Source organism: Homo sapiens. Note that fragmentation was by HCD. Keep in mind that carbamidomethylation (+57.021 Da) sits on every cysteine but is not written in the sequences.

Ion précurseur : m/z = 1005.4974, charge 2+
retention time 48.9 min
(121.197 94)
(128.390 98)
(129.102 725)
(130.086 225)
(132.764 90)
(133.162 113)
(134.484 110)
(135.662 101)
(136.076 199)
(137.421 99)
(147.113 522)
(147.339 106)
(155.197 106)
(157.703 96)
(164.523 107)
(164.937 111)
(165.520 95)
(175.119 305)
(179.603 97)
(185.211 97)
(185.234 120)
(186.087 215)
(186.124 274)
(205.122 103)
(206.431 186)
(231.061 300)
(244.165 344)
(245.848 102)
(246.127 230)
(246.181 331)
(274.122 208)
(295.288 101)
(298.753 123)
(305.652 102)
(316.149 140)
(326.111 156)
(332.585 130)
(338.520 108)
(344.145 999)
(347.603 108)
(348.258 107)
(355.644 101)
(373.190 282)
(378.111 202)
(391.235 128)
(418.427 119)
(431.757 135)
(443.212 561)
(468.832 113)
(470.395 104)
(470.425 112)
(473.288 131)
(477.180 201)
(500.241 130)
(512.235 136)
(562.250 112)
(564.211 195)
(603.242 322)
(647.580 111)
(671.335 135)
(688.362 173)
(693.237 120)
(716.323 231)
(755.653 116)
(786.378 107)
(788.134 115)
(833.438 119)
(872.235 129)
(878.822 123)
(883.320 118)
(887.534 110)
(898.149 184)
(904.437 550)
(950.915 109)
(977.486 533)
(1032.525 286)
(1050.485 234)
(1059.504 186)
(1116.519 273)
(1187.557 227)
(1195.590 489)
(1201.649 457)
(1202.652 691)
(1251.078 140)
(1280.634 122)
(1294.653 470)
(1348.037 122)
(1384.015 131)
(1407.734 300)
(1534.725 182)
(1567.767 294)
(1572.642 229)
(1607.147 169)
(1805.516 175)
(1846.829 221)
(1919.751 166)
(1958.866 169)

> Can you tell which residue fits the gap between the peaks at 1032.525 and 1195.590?
gap=163.065; residue=tyrosine (Y); residue mass=163.063

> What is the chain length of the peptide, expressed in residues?
Peptide length = 17 residues.

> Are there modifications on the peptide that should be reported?
No, none to report.

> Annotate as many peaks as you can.
129.102 [y1-H2O] | 130.086 [y1-NH3] | 136.076 [Y immonium] | 147.113 [y1] | 231.061 [b2] | 246.181 [y2] | 316.149 [a3] | 344.145 [b3] | 373.190 [internal LVC] | 391.235 [internal VYK] | 443.212 [b4] | 603.242 [b5] | 671.335 [y6-NH3] | 688.362 [y6] | 716.323 [b6] | 904.437 [y8] | 1032.525 [y9] | 1195.590 [y10] | 1294.653 [y11] | 1407.734 [y12] | 1567.767 [y13] | 1846.829 [b16-NH3]

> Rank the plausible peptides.
DDLVCLVYKTDQAQDVK 0.99

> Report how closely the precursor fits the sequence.
By calculation the m/z is 1005.4961, which means an error of +1.3 ppm.